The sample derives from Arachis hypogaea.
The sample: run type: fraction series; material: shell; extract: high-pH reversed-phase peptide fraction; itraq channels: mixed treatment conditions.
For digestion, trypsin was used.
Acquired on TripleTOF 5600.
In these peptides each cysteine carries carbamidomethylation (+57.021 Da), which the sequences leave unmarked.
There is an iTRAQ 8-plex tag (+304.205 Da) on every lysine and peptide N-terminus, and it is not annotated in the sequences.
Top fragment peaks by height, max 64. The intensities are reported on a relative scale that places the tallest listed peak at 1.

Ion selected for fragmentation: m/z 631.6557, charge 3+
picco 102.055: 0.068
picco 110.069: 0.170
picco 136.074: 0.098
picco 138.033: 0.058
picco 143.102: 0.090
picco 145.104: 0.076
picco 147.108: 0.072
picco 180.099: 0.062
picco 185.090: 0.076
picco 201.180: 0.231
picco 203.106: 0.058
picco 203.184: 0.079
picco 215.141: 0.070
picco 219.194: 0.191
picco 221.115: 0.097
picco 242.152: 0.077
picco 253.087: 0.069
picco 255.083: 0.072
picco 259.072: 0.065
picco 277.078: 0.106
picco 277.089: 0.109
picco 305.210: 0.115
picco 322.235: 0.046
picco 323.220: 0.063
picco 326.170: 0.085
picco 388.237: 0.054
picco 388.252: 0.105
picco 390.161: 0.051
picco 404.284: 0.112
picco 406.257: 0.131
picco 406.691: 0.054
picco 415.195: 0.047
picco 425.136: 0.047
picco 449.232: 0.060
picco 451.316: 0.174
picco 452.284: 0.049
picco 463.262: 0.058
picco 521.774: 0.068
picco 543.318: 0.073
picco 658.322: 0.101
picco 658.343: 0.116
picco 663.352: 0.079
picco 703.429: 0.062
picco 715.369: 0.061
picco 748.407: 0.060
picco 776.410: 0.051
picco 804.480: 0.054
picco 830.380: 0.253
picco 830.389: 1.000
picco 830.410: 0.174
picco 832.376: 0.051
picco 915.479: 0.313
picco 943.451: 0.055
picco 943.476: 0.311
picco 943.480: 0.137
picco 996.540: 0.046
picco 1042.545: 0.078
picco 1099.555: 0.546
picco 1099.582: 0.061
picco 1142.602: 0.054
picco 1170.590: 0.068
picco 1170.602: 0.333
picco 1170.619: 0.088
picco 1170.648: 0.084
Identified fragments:
102.055,y_1-H2O
110.069,imm(H)
203.106,y_2-H2O
221.115,y_2
305.210,intact tag
406.257,b_1
406.691,b_5-H2O++
521.774,b_7++
543.318,b_2
658.343,b_3
715.369,b_4
830.389,b_5
915.479,a_6
943.480,b_6
1042.545,b_7
1099.555,b_8
1142.602,a_9
1170.602,b_9
Call: THDGDIVGAIM[Oxidation]ELTT
Estimated probability: 0.99
Formula: C73[13C]7H133N20[15N]O29S
Calculated monoisotopic mass: 1891.9504 Da
Observed mass: 1891.945 Da
Order not shown by the fragments: I10-L13